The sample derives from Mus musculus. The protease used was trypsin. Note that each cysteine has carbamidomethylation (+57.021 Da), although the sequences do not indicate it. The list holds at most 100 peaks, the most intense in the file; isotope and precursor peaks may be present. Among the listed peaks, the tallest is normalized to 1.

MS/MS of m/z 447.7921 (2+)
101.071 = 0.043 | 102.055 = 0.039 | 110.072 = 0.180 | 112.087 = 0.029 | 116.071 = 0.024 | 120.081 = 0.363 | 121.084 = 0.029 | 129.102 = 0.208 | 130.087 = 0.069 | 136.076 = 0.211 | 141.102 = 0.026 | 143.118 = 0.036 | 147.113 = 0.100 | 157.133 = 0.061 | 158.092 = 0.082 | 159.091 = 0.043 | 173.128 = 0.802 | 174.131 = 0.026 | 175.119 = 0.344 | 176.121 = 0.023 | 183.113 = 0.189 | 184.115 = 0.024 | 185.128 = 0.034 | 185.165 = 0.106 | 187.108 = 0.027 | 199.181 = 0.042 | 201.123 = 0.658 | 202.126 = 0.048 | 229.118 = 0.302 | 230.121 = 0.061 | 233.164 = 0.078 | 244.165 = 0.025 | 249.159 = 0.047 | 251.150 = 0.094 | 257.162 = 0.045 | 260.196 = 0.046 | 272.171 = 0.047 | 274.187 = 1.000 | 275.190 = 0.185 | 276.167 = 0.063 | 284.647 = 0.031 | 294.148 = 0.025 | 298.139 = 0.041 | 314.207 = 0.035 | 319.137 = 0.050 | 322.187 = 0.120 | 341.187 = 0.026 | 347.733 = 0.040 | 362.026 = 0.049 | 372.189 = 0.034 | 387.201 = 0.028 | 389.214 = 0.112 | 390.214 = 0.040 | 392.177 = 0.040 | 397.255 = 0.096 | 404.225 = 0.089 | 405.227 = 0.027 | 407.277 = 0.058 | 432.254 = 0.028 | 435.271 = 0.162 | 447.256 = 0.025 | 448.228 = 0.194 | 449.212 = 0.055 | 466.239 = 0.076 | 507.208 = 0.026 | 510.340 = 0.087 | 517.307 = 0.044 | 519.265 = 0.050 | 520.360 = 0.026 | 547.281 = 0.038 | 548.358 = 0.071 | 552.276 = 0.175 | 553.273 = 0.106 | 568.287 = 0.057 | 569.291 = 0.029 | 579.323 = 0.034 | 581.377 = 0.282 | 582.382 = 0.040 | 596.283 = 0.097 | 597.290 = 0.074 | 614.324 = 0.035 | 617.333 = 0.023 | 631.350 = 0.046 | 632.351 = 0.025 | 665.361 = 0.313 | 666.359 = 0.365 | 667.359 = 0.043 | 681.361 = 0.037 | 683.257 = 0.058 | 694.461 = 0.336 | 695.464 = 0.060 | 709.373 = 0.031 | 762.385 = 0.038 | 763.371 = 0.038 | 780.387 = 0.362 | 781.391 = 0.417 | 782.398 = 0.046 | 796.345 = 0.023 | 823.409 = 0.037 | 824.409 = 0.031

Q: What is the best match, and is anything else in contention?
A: SLIALHLK, near certain

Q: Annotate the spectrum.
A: 147.113 = y1, 260.196 = y2, 397.255 = y3, 510.340 = y4, 581.377 = y5, 694.461 = y6, 347.733 = y6++, 201.123 = b2, 314.207 = b3, 129.102 = y1-H2O, 130.087 = y1-NH3, 183.113 = b2-H2O, 173.128 = a2, 322.187 = ALH internal, 435.271 = IALH internal, 110.072 = immonium H, 174.131 = a2 13C, 184.115 = b2-H2O 13C, 202.126 = b2 13C, 582.382 = y5 13C, 695.464 = y6 13C
Probably mixed in: IDLYDVR (2+), giving 175.119 = y1, 229.118 = b2, 274.187 = y2, 389.214 = y3, 552.276 = y4, 665.361 = y5, 780.387 = y6